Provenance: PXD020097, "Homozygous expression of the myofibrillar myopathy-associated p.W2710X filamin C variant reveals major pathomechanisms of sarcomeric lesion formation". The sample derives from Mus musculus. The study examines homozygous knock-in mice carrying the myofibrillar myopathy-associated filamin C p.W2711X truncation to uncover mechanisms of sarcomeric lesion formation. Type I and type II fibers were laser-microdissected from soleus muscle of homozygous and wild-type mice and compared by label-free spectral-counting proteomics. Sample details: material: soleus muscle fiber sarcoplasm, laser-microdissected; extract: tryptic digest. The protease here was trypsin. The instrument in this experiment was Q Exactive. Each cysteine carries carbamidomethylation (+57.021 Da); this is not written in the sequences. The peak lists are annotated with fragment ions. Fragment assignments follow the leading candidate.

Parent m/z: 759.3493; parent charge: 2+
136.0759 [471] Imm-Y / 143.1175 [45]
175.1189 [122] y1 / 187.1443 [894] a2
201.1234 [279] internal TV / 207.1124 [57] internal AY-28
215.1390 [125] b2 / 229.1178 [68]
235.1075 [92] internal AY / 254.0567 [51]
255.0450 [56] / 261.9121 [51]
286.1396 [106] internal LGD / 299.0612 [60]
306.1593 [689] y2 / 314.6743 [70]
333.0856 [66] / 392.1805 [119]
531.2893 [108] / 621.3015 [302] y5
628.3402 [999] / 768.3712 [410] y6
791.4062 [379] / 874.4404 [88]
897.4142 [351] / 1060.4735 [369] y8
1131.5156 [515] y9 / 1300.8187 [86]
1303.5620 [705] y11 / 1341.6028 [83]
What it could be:
- TLGDAYEFTVDMR - 99%
Modifications: none
Error: -1.8 ppm
Share of listed intensity explained: 66%
Backbone bonds with an ion: 7 of 12
Source protein: Heat shock protein beta-7 (Hspb7, P35385)
Location: 76-88
Stretches of unproven order: T1-L2, G3-D4, Y6-E7, T9-D11